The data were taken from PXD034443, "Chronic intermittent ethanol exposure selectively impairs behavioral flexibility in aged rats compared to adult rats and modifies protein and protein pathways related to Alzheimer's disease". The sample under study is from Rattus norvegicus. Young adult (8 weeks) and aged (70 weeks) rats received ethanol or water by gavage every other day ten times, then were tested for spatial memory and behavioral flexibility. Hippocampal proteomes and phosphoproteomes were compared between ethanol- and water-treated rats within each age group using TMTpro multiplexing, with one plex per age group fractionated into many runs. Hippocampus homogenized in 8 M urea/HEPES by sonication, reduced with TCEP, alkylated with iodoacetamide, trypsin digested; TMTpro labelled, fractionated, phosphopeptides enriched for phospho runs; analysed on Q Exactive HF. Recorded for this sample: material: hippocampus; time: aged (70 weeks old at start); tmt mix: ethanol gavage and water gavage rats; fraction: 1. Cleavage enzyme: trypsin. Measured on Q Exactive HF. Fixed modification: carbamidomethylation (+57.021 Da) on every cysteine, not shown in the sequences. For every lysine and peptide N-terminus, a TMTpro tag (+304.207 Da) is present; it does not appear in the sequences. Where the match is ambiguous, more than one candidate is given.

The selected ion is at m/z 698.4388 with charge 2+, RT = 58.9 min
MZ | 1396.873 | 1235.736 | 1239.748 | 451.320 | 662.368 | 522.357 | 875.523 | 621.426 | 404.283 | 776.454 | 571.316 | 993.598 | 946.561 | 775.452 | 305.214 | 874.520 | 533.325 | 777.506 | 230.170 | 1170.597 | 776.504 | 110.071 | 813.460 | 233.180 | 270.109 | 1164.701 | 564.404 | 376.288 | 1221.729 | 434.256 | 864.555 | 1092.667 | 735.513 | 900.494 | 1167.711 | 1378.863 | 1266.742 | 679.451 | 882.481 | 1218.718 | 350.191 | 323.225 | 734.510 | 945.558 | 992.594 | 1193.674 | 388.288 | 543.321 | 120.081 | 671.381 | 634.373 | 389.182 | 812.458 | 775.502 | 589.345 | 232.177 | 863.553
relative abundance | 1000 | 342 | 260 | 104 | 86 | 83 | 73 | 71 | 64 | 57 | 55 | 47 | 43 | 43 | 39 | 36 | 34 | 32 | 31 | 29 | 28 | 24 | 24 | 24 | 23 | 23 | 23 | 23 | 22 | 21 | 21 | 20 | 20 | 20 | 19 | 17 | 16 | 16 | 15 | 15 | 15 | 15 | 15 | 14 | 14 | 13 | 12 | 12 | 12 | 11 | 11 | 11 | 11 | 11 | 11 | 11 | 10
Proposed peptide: VEELVAK
How sure: uncertain
Next best: VEEIVAK, uncertain
Mass alone cannot separate the I and L versions.
Observed mass: 1394.863 Da
Fragment assignments for the leading candidate: y1 at 451.32, b3 at 662.37, y2 at 522.36, y3 at 621.43, b1 at 404.28, b4 at 775.45, tag ion at 305.21, b5 at 874.52, b2 at 533.33, a1 at 376.29, y4 at 734.51, b6 at 945.56, y6 at 992.59, a3 at 634.37, y5 at 863.55